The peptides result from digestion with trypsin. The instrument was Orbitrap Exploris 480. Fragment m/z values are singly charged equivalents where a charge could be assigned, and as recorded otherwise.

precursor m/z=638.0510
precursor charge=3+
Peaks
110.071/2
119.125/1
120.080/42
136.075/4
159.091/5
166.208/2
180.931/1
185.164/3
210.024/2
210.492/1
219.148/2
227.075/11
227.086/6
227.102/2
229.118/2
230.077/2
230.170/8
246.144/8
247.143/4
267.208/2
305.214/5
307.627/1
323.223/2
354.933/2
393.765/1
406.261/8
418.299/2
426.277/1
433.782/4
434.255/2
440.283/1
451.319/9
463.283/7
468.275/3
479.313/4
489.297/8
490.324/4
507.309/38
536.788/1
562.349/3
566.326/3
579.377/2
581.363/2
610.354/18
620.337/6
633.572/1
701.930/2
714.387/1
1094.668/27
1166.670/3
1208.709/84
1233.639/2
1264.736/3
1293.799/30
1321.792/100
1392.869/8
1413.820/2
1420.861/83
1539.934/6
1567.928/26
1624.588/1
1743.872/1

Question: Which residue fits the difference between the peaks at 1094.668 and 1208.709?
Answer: Between the peaks lies a gap of 114.041, matching asparagine (N), for which the residue mass is 114.043.

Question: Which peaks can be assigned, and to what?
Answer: {"y2+ +IN": 246.144, "b1+ +[TMTpro]-E": 434.255, "b2++ +K[TMTpro]": 433.782, "b3++ +L": 490.324, "b4+ +D": 1094.668, "b5+ +N": 1208.709, "b6+ +L": 1321.792, "b7+ +V": 1420.861, "b8+ +F": 1567.928, "y2-NH3+": 229.118, "b7-H2O++": 701.930, "a1+": 406.261, "a6+": 1293.799, "a7+": 1392.869, "a8+": 1539.934, "internal-VF-CO": 219.148, "internal-DN": 230.077, "internal-VF": 247.143, "Imm-F": 120.080, "intact tag": 305.214}

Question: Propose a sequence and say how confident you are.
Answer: [TMTpro]-EK[TMTpro]LDNLVFVIN
Chance of being right: 0.99

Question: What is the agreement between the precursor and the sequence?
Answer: Theory gives m/z 638.0515; the error is then -0.8 ppm.

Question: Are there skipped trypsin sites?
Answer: 1; cleavage was missed after K2.

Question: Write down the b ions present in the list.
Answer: b1, b2, b3, b4, b5, b6, b7 and b8.